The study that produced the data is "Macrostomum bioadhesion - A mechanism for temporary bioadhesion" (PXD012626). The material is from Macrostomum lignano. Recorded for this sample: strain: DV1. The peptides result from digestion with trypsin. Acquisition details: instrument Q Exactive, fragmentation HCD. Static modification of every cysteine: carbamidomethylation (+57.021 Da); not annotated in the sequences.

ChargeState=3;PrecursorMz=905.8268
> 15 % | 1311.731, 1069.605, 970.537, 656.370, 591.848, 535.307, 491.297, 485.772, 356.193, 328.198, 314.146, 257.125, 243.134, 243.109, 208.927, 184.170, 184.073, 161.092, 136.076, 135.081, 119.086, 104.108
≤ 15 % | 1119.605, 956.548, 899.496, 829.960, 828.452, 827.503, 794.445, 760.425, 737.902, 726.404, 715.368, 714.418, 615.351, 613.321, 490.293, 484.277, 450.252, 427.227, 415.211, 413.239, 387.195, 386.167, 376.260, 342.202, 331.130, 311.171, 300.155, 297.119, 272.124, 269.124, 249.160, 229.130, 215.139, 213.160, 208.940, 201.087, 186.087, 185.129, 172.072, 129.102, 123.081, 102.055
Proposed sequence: VGAGAPVYLAAVLEYLAAEVLELAGNAA
Certainty: 0.90
Modified residues: none
Elemental formula: C125H199N29O38
Monoisotopic mass: 2714.4531 Da
Intensity explained: 38%
Measured neutral mass: 2714.459 Da
Peptide ends: one end was not made by the enzyme
Residues the ladder does not order: V1-A5, P6-A10, L13-E14, Y15-N26
Peak annotations: 161.092 y2+, 356.193 b5+, 899.496 b10+, 970.537 b11+, 1069.605 b12+, 1311.731 b14+, 257.125 y3-H2O+, 314.146 y4-H2O+, 386.167 y5-NH3+, 129.102 a2+, 328.198 a5+, 186.087 int(GAG), 243.109 int(AGN), 272.124 int(AAE), 300.155 int(AEV), 342.202 int(VLE), 413.239 int(AVLE), 615.351 int(PVYLAA), 102.055 imm(E), 136.076 imm(Y)